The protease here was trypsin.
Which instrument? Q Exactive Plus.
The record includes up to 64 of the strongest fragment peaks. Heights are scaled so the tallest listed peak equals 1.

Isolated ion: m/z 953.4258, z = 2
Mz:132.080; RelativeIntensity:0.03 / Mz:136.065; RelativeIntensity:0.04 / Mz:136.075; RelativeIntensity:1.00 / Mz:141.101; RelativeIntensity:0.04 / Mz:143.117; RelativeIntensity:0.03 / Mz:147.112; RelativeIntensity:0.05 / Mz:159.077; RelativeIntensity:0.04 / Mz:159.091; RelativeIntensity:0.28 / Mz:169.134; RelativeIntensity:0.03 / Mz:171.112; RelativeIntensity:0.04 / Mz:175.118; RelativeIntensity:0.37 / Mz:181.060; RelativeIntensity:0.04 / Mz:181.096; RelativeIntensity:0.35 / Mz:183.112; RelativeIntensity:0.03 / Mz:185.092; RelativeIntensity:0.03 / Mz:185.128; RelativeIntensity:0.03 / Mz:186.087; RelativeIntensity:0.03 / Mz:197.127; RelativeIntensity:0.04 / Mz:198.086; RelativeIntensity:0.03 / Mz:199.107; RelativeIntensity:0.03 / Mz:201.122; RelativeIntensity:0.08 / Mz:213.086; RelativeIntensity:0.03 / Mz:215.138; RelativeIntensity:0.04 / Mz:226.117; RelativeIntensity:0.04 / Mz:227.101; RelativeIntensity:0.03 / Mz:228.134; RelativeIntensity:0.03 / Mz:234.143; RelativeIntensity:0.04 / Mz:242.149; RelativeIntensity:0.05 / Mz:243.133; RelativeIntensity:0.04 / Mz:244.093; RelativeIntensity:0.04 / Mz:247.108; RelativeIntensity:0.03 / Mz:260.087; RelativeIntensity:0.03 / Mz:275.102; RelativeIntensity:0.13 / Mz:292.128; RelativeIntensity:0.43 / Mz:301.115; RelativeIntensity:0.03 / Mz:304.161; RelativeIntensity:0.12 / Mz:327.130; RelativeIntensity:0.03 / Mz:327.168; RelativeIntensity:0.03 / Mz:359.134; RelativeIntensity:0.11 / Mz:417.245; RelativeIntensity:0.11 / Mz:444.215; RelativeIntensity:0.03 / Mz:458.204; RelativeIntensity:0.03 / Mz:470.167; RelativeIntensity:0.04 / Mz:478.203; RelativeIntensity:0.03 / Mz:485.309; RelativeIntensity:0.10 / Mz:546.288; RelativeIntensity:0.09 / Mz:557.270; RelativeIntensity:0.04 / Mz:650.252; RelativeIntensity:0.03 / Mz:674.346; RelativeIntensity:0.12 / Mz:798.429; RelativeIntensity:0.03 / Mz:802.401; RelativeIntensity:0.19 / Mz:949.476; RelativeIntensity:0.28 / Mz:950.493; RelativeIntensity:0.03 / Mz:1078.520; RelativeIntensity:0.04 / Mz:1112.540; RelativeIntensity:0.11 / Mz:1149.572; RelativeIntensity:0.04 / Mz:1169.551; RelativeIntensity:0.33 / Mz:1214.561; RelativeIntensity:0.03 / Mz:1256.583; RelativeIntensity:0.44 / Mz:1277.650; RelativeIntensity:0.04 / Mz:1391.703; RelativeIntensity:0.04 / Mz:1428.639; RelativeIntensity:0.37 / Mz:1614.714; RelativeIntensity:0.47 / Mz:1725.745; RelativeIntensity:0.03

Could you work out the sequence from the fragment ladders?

From precursor m/z 953.4258 and charge 2+, the neutral mass comes to 1904.837 Da.

In the y series, reading runs from the C-terminus and begins at water plus a proton (19.018):
y1 175.118: +156.100 = R
y2 304.161: +129.043 = E
y3 417.245: +113.084 = L/I
y4 546.288: +129.043 = E
y5 674.346: +128.058 = Q
y6 802.401: +128.055 = Q
y7 949.476: +147.075 = F
y8 1112.540: +163.064 = Y
y9 1169.551: +57.011 = G
y10 1256.583: +87.032 = S
y11 1428.639: +172.056 = D(+57.02)
y12 1614.714: +186.075 = W
Subtract the last y ion from the whole peptide (MH+): 291.13 = a gap that could be Q + Y

b ladder, starting at 1.007 for a proton, read from the N-terminus:
b2 292.128: +291.121 = a gap that could be Q + Y
b3 478.203: +186.075 = W
b4 650.252: +172.049 = D(+57.02)

That gives {291.121}WD[Carbamidomethyl]SGYFQQELER; these steps do not settle the rest. Mass does not tell L from I, so L stands for either.

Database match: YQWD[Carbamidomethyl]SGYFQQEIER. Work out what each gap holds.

Gap 291.121 -> YQ (291.122)
The peptide's calculated mass is 1904.833 Da.

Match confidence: probable
Fragment ions:
175.118  y1+
304.161  y2+
417.245  y3+
546.288  y4+
674.346  y5+
802.401  y6+
949.476  y7+
1112.540  y8+
1169.551  y9+
1256.583  y10+
1428.639  y11+
1614.714  y12+
292.128  b2+
478.203  b3+
650.252  b4+
1725.745  y13-NH3+
275.102  b2-NH3+
215.138  EI-CO internal
243.133  EI internal
260.087  D[Carbamidomethyl]S internal
359.134  WD[Carbamidomethyl] internal
136.075  imm Y
159.091  imm W